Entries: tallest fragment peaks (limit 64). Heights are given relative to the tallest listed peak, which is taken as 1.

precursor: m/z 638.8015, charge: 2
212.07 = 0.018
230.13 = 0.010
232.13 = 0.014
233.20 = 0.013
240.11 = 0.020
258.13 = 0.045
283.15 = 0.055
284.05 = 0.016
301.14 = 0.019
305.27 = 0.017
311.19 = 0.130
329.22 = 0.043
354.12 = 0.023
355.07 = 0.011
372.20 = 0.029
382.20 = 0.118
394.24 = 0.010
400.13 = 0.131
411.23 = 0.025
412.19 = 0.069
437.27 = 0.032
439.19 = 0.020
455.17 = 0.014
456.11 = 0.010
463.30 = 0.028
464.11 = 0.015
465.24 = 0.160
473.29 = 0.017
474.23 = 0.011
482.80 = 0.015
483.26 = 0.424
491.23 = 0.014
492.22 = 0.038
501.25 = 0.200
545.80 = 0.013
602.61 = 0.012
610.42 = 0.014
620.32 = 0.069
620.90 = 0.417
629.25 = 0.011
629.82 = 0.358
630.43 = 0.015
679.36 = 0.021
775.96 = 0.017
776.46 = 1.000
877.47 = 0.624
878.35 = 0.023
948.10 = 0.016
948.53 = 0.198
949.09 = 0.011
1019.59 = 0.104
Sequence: EGAAATPSESASAK
Estimated probability: 0.99
PTMs: none
Theoretical neutral mass: 1275.5943 Da
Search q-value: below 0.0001
Protein: FMN hydroxy acid dehydrogenase domain-containing protein (AB1Y20_012453, A0AB34ILC0)
Position in protein: 63-76
Species: Prymnesium parvum
Precursor neutral mass: 1275.588 Da
Stretches of unproven order: E1-A3, S8-E9, S10-A11, S12-K14
Peak assignments: 258.13 b3, 305.27 y3, 311.19 b4-H2O, 329.22 b4, 372.20 a5, 382.20 b5-H2O, 400.13 b5, 439.19 y9++, 463.30 y5, 483.26 b6-H2O, 501.25 b6, 629.82 p-H2O++, 679.36 y7, 776.46 y8, 877.47 y9, 878.35 y9 iso1, 948.53 y10, 1019.59 y11

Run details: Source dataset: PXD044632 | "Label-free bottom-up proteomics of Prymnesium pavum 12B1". The analysed material came from Prymnesium parvum. Digestion protease: trypsin. The peptide ions were fragmented by CID; the mass spectrometer was Orbitrap Fusion. The fragment scans are low resolution (about ±0.5 m/z).